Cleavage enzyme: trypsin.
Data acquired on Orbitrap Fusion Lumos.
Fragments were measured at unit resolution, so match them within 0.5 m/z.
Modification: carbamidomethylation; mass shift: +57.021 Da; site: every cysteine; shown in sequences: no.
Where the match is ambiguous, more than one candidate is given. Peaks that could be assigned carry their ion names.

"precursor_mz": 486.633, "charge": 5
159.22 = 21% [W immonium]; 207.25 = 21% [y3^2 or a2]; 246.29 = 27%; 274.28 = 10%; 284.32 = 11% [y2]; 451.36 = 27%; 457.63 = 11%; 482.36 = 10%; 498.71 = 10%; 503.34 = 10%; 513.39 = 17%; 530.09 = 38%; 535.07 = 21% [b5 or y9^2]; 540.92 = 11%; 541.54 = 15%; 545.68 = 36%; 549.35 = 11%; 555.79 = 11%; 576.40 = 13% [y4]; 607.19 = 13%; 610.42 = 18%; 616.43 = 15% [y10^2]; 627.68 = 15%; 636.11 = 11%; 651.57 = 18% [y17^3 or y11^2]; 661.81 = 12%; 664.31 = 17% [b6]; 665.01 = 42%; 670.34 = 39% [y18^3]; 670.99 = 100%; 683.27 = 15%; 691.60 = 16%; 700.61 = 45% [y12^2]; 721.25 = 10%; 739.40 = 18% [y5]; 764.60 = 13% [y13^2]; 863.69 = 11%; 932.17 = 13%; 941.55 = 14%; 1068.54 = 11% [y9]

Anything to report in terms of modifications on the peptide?
The answer is no.

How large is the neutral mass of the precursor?
Result 2428.129 Da; calc: (m/z − 1.00728) × 5.

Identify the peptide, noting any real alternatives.
#1 FSWGGETHKPAYGSGKYYEHK	very high

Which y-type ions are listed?
y2, y4, y5, y9, y10, y12, y13 and y18.

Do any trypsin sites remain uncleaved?
1, located after K16.